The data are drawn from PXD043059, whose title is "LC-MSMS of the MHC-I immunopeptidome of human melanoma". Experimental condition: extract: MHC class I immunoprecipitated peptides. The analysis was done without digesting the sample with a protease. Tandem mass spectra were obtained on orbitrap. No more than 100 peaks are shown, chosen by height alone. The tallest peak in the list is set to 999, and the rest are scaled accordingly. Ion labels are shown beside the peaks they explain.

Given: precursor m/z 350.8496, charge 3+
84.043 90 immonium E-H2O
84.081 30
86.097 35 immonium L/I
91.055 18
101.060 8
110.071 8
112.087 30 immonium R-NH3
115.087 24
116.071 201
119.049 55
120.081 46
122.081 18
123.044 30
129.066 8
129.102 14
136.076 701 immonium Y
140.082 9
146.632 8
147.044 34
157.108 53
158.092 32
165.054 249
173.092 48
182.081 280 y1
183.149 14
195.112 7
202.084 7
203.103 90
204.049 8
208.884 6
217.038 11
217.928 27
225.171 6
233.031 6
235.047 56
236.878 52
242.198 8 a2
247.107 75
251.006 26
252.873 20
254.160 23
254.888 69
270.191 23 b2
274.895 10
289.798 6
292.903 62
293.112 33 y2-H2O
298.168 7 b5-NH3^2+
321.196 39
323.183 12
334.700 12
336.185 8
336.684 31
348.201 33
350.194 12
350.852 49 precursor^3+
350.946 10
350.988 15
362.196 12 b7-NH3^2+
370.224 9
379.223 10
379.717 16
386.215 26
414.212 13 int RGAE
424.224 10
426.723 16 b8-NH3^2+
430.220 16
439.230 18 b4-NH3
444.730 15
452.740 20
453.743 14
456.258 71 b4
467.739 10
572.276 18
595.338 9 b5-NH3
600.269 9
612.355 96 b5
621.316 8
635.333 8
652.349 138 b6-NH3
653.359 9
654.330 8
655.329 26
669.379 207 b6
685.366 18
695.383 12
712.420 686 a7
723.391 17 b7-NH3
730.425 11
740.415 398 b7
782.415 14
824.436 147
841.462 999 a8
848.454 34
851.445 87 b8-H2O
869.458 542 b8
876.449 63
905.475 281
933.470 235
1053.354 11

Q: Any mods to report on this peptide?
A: No, none.

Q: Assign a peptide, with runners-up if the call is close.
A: RIADRGAEY
Certainty: 0.99

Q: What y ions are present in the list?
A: y1.

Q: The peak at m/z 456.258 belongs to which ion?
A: The peak at m/z 456.258 is the ion b4, which here means the first 4 residues (RIAD), charge 1+.

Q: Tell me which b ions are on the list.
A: b2, b4, b5, b6, b7 and b8.

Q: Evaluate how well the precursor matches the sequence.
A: Since the calculated m/z is 350.8491, the error works out to +1.5 ppm.